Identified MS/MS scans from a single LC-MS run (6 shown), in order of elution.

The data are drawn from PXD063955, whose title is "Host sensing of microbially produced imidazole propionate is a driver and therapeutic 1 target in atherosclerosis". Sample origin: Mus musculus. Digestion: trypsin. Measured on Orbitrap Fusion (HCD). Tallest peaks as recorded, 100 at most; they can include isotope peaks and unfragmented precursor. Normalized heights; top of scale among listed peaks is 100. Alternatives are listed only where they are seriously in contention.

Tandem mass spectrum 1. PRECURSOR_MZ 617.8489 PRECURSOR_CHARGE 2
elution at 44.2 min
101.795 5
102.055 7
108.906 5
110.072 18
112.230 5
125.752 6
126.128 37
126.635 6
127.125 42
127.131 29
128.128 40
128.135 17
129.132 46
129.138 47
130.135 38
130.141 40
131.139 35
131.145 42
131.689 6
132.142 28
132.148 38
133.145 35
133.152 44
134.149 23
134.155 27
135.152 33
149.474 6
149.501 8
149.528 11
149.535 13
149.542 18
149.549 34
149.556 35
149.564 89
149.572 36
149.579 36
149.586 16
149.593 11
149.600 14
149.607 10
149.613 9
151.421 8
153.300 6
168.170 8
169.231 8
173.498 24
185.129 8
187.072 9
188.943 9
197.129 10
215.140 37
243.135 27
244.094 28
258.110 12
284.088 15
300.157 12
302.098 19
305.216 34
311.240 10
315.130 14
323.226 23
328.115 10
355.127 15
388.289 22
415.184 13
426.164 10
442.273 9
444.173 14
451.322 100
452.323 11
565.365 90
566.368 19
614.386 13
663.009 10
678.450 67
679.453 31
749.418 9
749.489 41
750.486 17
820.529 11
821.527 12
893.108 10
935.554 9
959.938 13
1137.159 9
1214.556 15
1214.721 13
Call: LEGDAALNK(+304.21) (firm, 99%)
Chemical formula: C47[13C]7H92N12[15N]2O18 | Share of listed intensity explained: 65% | Backbone bonds with an ion: 7 of 8 | Species: Mus musculus
Assignments:
- 102.055: imm(E)
- 126.128: tag reporter
- 127.125: tag reporter
- 127.131: tag reporter
- 128.128: tag reporter
- 128.135: tag reporter
- 129.132: tag reporter
- 129.138: tag reporter
- 130.135: tag reporter
- 130.141: tag reporter
- 131.139: tag reporter
- 131.145: tag reporter
- 132.142: tag reporter
- 132.148: tag reporter
- 133.145: tag reporter
- 133.152: tag reporter
- 134.149: tag reporter
- 134.155: tag reporter
- 135.152: tag reporter
- 215.140: a2+
- 243.135: b2+
- 244.094: int(GDA)
- 258.110: int(DAA)
- 284.088: int(EGD-H2O)
- 300.157: b3+
- 302.098: int(EGD)
- 305.216: cleaved tag
- 315.130: int(GDAA)
- 415.184: b4+
- 451.322: y1+
- 452.323: y1+ 13C
- 565.365: y2+
- 566.368: y2+ 13C
- 678.450: y3+
- 679.453: y3+ 13C
- 749.489: y4+
- 750.486: y4+ 13C
- 820.529: y5+
- 821.527: y5+ 13C
- 935.554: y6+

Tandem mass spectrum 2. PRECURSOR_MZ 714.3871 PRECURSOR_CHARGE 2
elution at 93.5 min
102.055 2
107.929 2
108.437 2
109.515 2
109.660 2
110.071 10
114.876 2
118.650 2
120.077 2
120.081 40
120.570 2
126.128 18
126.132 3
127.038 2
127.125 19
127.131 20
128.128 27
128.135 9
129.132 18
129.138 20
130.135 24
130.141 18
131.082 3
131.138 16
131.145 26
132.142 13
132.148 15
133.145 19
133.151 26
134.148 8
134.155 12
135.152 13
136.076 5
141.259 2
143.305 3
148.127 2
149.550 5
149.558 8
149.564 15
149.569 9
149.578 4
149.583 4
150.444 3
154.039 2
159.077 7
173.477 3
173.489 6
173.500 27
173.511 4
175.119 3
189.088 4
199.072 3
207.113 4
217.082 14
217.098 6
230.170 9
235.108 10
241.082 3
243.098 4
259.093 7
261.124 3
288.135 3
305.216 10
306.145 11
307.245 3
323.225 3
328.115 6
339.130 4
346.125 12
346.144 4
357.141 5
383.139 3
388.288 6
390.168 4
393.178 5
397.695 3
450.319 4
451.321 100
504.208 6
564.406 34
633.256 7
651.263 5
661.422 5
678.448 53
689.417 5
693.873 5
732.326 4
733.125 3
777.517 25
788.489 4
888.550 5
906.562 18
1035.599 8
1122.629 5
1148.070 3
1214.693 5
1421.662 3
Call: SAFSEEVNIK(+304.21) (firm, 99%)
Chemical formula: C57[13C]7H103N13[15N]2O21 | Share of listed intensity explained: 77% | Backbone bonds with an ion: 8 of 9 | Species: Mus musculus
Assignments:
- 102.055: imm(E)
- 120.081: imm(F)
- 126.128: tag reporter
- 126.132: tag reporter
- 127.125: tag reporter
- 127.131: tag reporter
- 128.128: tag reporter
- 128.135: tag reporter
- 129.132: tag reporter
- 129.138: tag reporter
- 130.135: tag reporter
- 130.141: tag reporter
- 131.138: tag reporter
- 131.145: tag reporter
- 132.142: tag reporter
- 132.148: tag reporter
- 133.145: tag reporter
- 133.151: tag reporter
- 134.148: tag reporter
- 134.155: tag reporter
- 135.152: tag reporter
- 159.077: b2+
- 189.088: int(SE-CO)
- 199.072: int(SE-H2O)
- 207.113: int(FS-CO)
- 217.082: int(SE)
- 217.098: int(FS-H2O)
- 235.108: int(FS)
- 241.082: int(EE-H2O)
- 259.093: int(EE)
- 288.135: b3-H2O+
- 305.216: cleaved tag
- 306.145: b3+
- 328.115: int(SEE-H2O)
- 346.125: int(SEE)
- 393.178: b4+
- 451.321: y1+
- 504.208: b5-H2O+
- 564.406: y2+
- 633.256: b6-H2O+
- 651.263: b6+
- 661.422: y3-NH3+
- 678.448: y3+
- 732.326: b7-H2O+
- 777.517: y4+
- 888.550: y5-H2O+
- 906.562: y5+
- 1035.599: y6+
- 1122.629: y7+

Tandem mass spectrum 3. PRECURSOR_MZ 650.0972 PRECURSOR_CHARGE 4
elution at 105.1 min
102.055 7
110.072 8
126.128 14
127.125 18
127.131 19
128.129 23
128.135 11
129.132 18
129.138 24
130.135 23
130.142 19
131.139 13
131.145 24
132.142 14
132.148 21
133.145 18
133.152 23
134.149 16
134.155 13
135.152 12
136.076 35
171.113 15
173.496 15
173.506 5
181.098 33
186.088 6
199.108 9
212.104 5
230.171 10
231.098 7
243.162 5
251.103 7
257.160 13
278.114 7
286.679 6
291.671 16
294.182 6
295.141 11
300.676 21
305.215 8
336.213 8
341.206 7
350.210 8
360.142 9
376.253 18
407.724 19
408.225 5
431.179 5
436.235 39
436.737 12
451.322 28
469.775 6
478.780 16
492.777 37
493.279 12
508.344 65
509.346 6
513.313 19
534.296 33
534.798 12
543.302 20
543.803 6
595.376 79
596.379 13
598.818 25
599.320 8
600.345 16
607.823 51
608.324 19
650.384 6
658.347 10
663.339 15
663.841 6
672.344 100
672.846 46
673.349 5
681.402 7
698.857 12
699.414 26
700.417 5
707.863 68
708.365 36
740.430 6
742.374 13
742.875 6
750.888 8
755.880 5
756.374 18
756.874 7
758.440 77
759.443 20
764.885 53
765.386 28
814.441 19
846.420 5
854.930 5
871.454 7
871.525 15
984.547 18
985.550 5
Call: (+304.21)-AHSVN(+0.98)GITEEANPTIYSGK(+304.21) (firm, 99%)
Chemical formula: C101[13C]14H183N25[15N]4O38 | Share of listed intensity explained: 92% | Backbone bonds with an ion: 17 of 18 | Species: Mus musculus
Assignments:
- 102.055: imm(E)
- 110.072: imm(H)
- 126.128: tag reporter
- 127.125: tag reporter
- 127.131: tag reporter
- 128.129: tag reporter
- 128.135: tag reporter
- 129.132: tag reporter
- 129.138: tag reporter
- 130.135: tag reporter
- 130.142: tag reporter
- 131.139: tag reporter
- 131.145: tag reporter
- 132.142: tag reporter
- 132.148: tag reporter
- 133.145: tag reporter
- 133.152: tag reporter
- 134.149: tag reporter
- 134.155: tag reporter
- 135.152: tag reporter
- 136.076: imm(Y)
- 171.113: int(GI)
- 181.098: int(PT-H2O)
- 186.088: int(AN)
- 199.108: int(PT)
- 212.104: int(NP)
- 231.098: int(TE)
- 251.103: int(YS)
- 257.160: b2++
- 291.671: b3-H2O++
- 300.676: b3++
- 305.215: cleaved tag
- 341.206: b4-H2O++
- 350.210: b4++
- 360.142: int(TEE)
- 376.253: b1+
- 407.724: b5++
- 408.225: b5++ 13C
- 431.179: int(TEEA)
- 436.235: b6++
- 436.737: b6++ 13C
- 451.322: y1+
- 492.777: b7++
- 493.279: b7++ 13C
- 508.344: y2+
- 509.346: y2+ 13C
- 513.313: b2+
- 534.296: b8-H2O++
- 534.798: b8-H2O++ 13C
- 543.302: b8++
- 543.803: b8++ 13C
- 595.376: y3+
- 596.379: y3+ 13C
- 598.818: b9-H2O++
- 599.320: b9-H2O++ 13C
- 600.345: b3+
- 607.823: b9++
- 608.324: b9++ 13C
- 663.339: b10-H2O++
- 663.841: b10-H2O++ 13C
- 672.344: b10++
- 672.846: b10++ 13C
- 673.349: b10++ 13C2
- 681.402: b4-H2O+
- 698.857: b11-H2O++
- 699.414: b4+
- 700.417: b4+ 13C
- 707.863: b11++
- 708.365: b11++ 13C
- 740.430: y4-H2O+
- 755.880: b12-H2O++
- 756.374: b12-NH3++
- 756.874: b12-NH3++ 13C
- 758.440: y4+
- 759.443: y4+ 13C
- 764.885: b12++
- 765.386: b12++ 13C
- 814.441: b5+
- 854.930: b14-H2O++
- 871.525: y5+
- 984.547: b7+
- 985.550: b7+ 13C

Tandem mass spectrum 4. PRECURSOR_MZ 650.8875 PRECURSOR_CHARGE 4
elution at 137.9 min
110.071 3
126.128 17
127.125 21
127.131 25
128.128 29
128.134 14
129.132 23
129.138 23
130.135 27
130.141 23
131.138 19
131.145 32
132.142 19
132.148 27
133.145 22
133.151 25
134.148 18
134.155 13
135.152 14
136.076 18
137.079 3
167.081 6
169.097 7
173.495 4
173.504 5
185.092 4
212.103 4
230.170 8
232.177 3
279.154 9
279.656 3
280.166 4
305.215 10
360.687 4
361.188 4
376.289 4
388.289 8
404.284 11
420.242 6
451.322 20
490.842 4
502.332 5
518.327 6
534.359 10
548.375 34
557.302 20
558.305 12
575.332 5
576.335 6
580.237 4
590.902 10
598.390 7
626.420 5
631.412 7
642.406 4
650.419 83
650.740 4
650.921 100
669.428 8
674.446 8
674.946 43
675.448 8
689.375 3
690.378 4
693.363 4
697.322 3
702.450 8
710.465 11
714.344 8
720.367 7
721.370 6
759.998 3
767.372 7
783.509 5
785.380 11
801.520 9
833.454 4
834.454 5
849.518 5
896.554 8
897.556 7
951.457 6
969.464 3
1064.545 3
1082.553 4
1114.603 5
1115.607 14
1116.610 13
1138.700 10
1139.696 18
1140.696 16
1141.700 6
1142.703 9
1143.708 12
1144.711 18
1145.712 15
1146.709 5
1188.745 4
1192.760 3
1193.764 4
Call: QGQETAVAPSLVAPALSK(+304.21)PK(+304.21) (firm, 99%)
Chemical formula: C104[13C]14H200N26[15N]4O34 | Share of listed intensity explained: 49% | Backbone bonds with an ion: 12 of 19 | Species: Mus musculus
Assignments:
- 126.128: tag reporter
- 127.125: tag reporter
- 127.131: tag reporter
- 128.128: tag reporter
- 128.134: tag reporter
- 129.132: tag reporter
- 129.138: tag reporter
- 130.135: tag reporter
- 130.141: tag reporter
- 131.138: tag reporter
- 131.145: tag reporter
- 132.142: tag reporter
- 132.148: tag reporter
- 133.145: tag reporter
- 133.151: tag reporter
- 134.148: tag reporter
- 134.155: tag reporter
- 135.152: tag reporter
- 305.215: cleaved tag
- 451.322: y1+
- 490.842: y3++
- 534.359: y4++
- 548.375: y2+
- 590.902: y5++
- 626.420: y6++
- 674.946: y7++
- 675.448: y7++ 13C
- 697.322: b7-NH3+
- 710.465: y8++
- 714.344: b7+
- 759.998: y9++
- 767.372: b8-H2O+
- 785.380: b8+
- 801.520: int(PALSK(+304.21))
- 951.457: b10-H2O+
- 969.464: b10+
- 1064.545: b11-H2O+
- 1082.553: b11+

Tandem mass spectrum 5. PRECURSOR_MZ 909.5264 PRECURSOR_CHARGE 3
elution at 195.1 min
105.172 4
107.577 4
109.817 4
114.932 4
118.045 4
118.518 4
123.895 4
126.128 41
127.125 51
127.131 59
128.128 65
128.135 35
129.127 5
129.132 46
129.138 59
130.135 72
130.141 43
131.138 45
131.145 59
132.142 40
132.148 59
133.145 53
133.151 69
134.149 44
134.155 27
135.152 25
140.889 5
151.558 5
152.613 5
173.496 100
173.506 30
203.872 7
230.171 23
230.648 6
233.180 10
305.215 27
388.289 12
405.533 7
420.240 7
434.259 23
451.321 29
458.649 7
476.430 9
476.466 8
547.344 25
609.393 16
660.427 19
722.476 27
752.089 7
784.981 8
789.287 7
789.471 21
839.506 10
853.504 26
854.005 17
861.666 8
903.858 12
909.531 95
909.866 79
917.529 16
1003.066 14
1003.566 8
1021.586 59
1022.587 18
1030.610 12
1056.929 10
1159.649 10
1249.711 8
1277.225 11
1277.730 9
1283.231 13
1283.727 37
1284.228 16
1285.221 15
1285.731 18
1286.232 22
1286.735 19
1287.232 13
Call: (+304.21)-ELIEQLQ(+0.98)NK(+304.21)PSDLGTK(+304.21) (good, 85%); else (+304.21)-ELIEQLQN(+0.98)K(+304.21)PSDLGTK(+304.21) (speculative, 15%)
The peaks do not settle the modification site.
Chemical formula: C102[13C]21H207N23[15N]6O38 | Share of listed intensity explained: 74% | Backbone bonds with an ion: 11 of 15 | Species: Mus musculus
Assignments, taking the likeliest candidate:
- 126.128: tag reporter
- 127.125: tag reporter
- 127.131: tag reporter
- 128.128: tag reporter
- 128.135: tag reporter
- 129.127: tag reporter
- 129.132: tag reporter
- 129.138: tag reporter
- 130.135: tag reporter
- 130.141: tag reporter
- 131.138: tag reporter
- 131.145: tag reporter
- 132.142: tag reporter
- 132.148: tag reporter
- 133.145: tag reporter
- 133.151: tag reporter
- 134.149: tag reporter
- 134.155: tag reporter
- 135.152: tag reporter
- 305.215: cleaved tag
- 434.259: b1+
- 451.321: y1+
- 547.344: b2+
- 609.393: y3+
- 660.427: b3+
- 722.476: y4+
- 789.471: b4+
- 853.504: b9++
- 854.005: b9++ 13C
- 903.858: precursor-NH3+++
- 909.531: precursor+++
- 909.866: precursor+++ 13C
- 917.529: b5+
- 1003.066: b12++
- 1003.566: b12++ 13C
- 1021.586: y7+
- 1022.587: y7+ 13C
- 1030.610: b6+
- 1159.649: b7+

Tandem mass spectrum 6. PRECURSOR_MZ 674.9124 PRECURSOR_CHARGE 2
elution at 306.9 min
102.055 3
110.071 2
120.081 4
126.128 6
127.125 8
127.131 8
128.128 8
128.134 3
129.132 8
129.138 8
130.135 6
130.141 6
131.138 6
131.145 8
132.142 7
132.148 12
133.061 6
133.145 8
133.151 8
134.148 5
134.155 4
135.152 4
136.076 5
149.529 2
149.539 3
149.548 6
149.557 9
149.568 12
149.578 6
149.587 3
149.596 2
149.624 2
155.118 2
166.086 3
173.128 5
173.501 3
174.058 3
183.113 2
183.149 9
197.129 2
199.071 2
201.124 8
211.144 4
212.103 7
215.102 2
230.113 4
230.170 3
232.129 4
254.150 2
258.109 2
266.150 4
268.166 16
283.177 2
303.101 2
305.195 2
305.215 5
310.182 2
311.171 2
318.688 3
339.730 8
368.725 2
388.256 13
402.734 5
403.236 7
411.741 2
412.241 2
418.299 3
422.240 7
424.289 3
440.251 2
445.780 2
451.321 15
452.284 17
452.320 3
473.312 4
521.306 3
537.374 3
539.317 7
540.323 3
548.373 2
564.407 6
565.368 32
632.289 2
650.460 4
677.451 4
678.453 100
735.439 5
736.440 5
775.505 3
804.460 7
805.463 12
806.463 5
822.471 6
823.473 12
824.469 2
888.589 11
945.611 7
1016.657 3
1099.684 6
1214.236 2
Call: (+304.21)-FILPIGATVN (firm, 99%)
Chemical formula: C58[13C]7H106N12[15N]2O16 | Share of listed intensity explained: 57% | Backbone bonds with an ion: 8 of 9
Assignments:
- 120.081: imm(F)
- 126.128: tag reporter
- 127.125: tag reporter
- 127.131: tag reporter
- 128.128: tag reporter
- 128.134: tag reporter
- 129.132: tag reporter
- 129.138: tag reporter
- 130.135: tag reporter
- 130.141: tag reporter
- 131.138: tag reporter
- 131.145: tag reporter
- 132.142: tag reporter
- 132.148: tag reporter
- 133.145: tag reporter
- 133.151: tag reporter
- 134.148: tag reporter
- 134.155: tag reporter
- 135.152: tag reporter
- 212.103: int(GAT-H2O)
- 215.102: y2-NH3+
- 230.113: int(GAT)
- 232.129: y2+
- 268.166: int(PIG)
- 305.215: cleaved tag
- 424.289: a1+
- 440.251: int(PIGAT)
- 452.284: b1+
- 537.374: a2+
- 539.317: int(PIGATV)
- 540.323: int(PIGATV) 13C
- 565.368: b2+
- 650.460: a3+
- 678.453: b3+
- 775.505: b4+
- 888.589: b5+
- 945.611: b6+
- 1016.657: b7+
- 1099.684: b8-H2O+